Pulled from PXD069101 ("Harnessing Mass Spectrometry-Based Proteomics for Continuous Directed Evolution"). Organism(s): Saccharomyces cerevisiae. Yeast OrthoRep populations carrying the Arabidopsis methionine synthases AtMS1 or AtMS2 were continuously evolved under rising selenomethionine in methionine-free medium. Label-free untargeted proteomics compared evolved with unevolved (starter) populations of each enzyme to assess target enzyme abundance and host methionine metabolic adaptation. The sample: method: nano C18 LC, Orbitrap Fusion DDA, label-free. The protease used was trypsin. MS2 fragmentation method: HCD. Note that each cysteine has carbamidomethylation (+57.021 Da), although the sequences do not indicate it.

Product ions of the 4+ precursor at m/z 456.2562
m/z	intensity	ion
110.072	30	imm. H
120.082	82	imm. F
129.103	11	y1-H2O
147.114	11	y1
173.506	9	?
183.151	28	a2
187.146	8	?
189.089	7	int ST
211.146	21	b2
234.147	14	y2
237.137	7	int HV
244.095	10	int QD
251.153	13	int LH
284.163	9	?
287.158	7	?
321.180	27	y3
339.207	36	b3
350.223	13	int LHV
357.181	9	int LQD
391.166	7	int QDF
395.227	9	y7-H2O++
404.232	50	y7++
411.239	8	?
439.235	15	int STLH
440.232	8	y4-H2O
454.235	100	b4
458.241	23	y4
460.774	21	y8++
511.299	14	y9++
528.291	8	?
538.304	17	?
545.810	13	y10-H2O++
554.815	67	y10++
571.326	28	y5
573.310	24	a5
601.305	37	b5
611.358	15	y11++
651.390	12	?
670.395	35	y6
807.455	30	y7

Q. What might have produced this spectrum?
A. PLQDFLSTLHVIHSSK (99%)

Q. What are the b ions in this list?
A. b2, b3, b4 and b5.